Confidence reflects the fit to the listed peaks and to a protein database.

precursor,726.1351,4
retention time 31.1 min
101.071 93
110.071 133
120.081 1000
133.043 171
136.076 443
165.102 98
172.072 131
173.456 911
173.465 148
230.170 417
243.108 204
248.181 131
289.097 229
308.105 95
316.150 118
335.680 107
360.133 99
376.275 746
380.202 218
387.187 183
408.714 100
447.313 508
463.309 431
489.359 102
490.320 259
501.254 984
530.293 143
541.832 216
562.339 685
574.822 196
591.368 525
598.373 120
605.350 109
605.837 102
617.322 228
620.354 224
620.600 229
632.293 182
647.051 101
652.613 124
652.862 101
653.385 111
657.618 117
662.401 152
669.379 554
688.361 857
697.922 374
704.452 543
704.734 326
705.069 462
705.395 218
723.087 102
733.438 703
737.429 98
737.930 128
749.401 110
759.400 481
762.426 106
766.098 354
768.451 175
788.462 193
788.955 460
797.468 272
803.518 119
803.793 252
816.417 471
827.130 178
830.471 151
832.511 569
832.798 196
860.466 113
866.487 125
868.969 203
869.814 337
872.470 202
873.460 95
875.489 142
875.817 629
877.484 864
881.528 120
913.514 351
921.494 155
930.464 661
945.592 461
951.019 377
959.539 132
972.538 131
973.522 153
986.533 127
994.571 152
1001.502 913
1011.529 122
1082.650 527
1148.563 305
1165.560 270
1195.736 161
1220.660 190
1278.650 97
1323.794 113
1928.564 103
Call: (+229.16)-NWSAAGNAFC(+57.02)QAAQLHLQLQSK(+229.16) (0.99)
Formula: C122[13C]8H203N35[15N]2O36S; Calculated mass: 2900.5121 Da; Error: -0.3 ppm; Share of listed intensity explained: 52%; Cleavages seen: 20 of 21; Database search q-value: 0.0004; Taxon: Homo sapiens
Peak identities: 376.275 = y1, 463.309 = y2, 591.368 = y3, 704.452 = y4, 832.511 = y5, 945.592 = y6, 1082.650 = y7, 541.832 = y7²⁺, 1195.736 = y8, 598.373 = y8²⁺, 1323.794 = y9, 662.401 = y9²⁺, 697.922 = y10²⁺, 733.438 = y11²⁺, 797.468 = y12²⁺, 877.484 = y13²⁺, 951.019 = y14²⁺, 986.533 = y15²⁺, 530.293 = b2, 617.322 = b3, 688.361 = b4, 759.400 = b5, 816.417 = b6, 930.464 = b7, 1001.502 = b8, 1148.563 = b9, 788.462 = y12-H2O²⁺, 788.955 = y12-NH3²⁺, 868.969 = y13-NH3²⁺, 172.072 = GN internal, 243.108 = AGN internal, 289.097 = C(+57.02)Q internal, 308.105 = FC(+57.02) internal, 360.133 = C(+57.02)QA internal, 101.071 = imm Q, 110.071 = imm H, 120.081 = imm F, 133.043 = imm C(cam), 230.170 = cleaved tag
Another precursor seems to contribute: (+229.16)-LENYPIPEPGPNEVLLR/3 at m/z 727.07, with 749.401 = b4, 959.539 = b6, 994.571 = y9, 1220.660 = y11

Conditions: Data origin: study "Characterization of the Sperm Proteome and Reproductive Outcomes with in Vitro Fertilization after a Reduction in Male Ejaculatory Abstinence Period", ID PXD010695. This sample is of Homo sapiens origin. Proteins were subjected to digestion with trypsin. The instrument was Orbitrap Fusion, and the fragmentation method was HCD.